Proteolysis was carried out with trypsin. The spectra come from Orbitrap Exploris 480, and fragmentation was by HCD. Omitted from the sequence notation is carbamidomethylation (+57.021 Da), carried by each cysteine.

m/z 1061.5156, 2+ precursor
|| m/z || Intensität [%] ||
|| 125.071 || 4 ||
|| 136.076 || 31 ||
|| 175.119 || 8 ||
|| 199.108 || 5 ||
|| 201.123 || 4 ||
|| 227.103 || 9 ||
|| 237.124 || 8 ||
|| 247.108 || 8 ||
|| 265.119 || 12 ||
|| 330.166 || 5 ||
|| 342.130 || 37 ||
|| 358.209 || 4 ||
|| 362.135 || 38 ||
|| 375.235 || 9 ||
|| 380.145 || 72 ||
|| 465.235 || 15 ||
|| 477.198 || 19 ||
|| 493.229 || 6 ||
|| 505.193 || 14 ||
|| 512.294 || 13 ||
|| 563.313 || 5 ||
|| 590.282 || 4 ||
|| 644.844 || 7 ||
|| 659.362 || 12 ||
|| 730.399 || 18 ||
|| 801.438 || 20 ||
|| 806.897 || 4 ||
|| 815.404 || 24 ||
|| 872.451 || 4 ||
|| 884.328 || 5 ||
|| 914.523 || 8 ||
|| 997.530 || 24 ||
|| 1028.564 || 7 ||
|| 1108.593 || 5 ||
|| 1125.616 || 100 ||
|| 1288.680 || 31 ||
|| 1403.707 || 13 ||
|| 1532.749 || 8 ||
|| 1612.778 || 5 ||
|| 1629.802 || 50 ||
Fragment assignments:
175.119 → y1+
375.235 → y3+
512.294 → y4+
659.362 → y5+
730.399 → y6+
801.438 → y7+
914.523 → y8+
1028.564 → y9+
1125.616 → y10+
563.313 → y10++
1288.680 → y11+
644.844 → y11++
1403.707 → y12+
1532.749 → y13+
1629.802 → y14+
815.404 → y14++
265.119 → b2+
380.145 → b3+
493.229 → b4+
590.282 → b5+
358.209 → y3-NH3+
1108.593 → y10-NH3+
1612.778 → y14-NH3+
806.897 → y14-NH3++
247.108 → b2-H2O+
362.135 → b3-H2O+
237.124 → a2+
465.235 → a4+
199.108 → int. PE-CO
201.123 → int. TV
227.103 → int. PE
330.166 → int. TDL
342.130 → int. PED
505.193 → int. PEDY
136.076 → Imm-Y
Suggested sequence: YTDLPEDYPNLAAFHTVR
How sure: confident
Other contenders: none in contention
Molecular formula: C97H140N24O30; Bonds covered: 15 of 17; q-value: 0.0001; Precursor neutral mass: 2121.017 Da